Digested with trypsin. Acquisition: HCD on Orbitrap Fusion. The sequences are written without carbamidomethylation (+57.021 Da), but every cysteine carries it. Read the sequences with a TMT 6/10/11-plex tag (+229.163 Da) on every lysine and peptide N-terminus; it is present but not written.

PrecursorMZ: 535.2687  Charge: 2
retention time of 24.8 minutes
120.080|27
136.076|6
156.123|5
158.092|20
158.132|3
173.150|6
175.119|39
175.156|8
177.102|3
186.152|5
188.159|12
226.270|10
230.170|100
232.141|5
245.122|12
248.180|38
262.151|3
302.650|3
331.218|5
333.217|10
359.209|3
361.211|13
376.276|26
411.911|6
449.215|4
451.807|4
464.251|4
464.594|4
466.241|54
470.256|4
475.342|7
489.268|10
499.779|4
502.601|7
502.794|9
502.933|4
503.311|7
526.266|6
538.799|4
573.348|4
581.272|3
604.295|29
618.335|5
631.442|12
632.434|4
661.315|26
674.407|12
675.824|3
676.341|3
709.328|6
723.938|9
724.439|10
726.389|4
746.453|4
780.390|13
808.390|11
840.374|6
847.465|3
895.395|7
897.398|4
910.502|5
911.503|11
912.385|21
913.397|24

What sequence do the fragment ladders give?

A precursor at m/z 535.2687 with charge 2+ means a neutral mass of 1068.523 Da.

y ions, from the C-terminus, starting at water plus a proton (19.018):
y1 175.119: +156.101 = R
y2 262.151: +87.032 = S
y4 466.241: +204.090 = a mass that would fit F + G
y5 581.272: +115.031 = a mass that would fit D
y6 709.328: +128.056 = Q
Gap from the last y ion to MH+: 360.20 = M with the terminal +229.16

We read the b series from the N-terminus, starting from a proton (1.007):
b1 361.211: +360.204 = M with the terminal +229.16
b2 489.268: +128.057 = Q
b3 604.295: +115.027 = a mass that would fit D
b4 661.315: +57.020 = G
b5 808.390: +147.075 = F
Last b -> MH+ - H2O (whole peptide): 243.13 = a mass that would fit R + S

Together the steps give MQ[gap 115.027]GFSR, with each open stretch written as its mass.

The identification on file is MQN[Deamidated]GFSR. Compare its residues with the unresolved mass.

Gap 115.027 -> N[Deamidated] (115.027)
Its calculated mass is 1068.523 Da, and the precursor gives 1068.523.

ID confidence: 0.99
Peaks accounted for: 120.08 -> imm. F, 158.09 -> y1-17, 175.12 -> y1, 230.17 -> intact tag, 245.12 -> y2-17, 262.15 -> y2, 333.22 -> a1, 361.21 -> b1, 449.22 -> y4-17, 466.24 -> y4, 489.27 -> b2, 526.27 -> p-18^2, 581.27 -> y5, 604.30 -> b3, 661.32 -> b4, 709.33 -> y6, 780.39 -> a5, 808.39 -> b5